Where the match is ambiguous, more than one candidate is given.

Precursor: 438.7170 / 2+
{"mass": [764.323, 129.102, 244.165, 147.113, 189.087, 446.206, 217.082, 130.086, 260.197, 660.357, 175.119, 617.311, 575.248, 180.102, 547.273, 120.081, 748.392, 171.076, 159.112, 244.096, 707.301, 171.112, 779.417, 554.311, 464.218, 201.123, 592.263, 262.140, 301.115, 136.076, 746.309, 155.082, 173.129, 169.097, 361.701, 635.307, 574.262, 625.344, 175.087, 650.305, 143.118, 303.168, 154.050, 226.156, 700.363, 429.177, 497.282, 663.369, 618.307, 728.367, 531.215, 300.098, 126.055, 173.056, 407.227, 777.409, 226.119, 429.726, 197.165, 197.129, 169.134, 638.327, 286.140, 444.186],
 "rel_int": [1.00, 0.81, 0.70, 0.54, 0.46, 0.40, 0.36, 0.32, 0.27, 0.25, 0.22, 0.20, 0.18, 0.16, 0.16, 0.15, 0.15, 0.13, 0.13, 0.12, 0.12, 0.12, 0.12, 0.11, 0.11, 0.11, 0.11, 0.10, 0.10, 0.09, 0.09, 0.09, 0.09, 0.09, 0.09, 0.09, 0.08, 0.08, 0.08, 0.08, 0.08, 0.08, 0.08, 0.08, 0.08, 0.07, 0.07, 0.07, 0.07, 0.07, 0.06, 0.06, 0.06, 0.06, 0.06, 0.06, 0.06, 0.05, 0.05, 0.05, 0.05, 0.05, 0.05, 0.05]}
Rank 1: SEISTDPK - toss-up, 50%; alternatively SELSTDPK - toss-up, 50%
The sequence fits with Ile and with Leu.
Fragment assignments (first sequence): 129.10 y_1-H2O | 130.09 y_1-NH3 | 147.11 y_1 | 189.09 a_2 | 217.08 b_2 | 226.16 y_2-H2O | 244.17 y_2 | 547.27 y_5 | 660.36 y_6

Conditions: Recorded for this sample: strain: H9c2. Protease used: trypsin. Spectra were acquired by HCD fragmentation.